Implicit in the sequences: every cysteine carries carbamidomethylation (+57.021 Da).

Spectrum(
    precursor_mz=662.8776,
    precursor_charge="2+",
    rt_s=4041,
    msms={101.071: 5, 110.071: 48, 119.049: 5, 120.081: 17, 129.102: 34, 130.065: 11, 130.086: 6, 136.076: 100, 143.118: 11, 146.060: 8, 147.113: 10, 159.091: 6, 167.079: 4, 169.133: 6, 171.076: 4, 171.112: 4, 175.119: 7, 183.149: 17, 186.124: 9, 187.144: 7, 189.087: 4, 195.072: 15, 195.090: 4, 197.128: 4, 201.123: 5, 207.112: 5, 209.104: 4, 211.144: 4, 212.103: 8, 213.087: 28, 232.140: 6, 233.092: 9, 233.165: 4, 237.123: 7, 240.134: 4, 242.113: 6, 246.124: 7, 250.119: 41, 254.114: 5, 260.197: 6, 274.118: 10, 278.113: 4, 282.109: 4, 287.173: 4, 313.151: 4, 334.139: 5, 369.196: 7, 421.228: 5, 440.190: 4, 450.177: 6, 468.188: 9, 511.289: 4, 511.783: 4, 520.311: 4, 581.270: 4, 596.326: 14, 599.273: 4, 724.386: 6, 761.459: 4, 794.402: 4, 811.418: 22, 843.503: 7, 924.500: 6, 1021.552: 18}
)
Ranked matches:
#1 GIDPVINQIIDK, 90%
Mods: none
Elemental formula: C59H101N15O19
Calculated monoisotopic mass: 1323.7398 Da
Bond coverage: 4 of 11
From protein: Glypican-5 (GPC5, P78333)
Residues: 450-461
Neutral mass: 1323.741 Da
Order taken from the database: G1-I2, P4-V5, I6-D11
Fragment annotation:
- y1-H2O+, 129.10
- a2+, 143.12
- y1+, 147.11
- y7+, 843.50
- y1-NH3+, 130.09
- immonium Q, 101.07
- b2+, 171.11
- y9++, 520.31

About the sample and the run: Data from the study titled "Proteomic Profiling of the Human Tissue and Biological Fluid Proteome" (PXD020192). Taxon: Homo sapiens. Recorded for this sample: material: medulla oblongata; clinical group: normal. Proteolysis: trypsin. Run on Q Exactive HF, fragmented with HCD.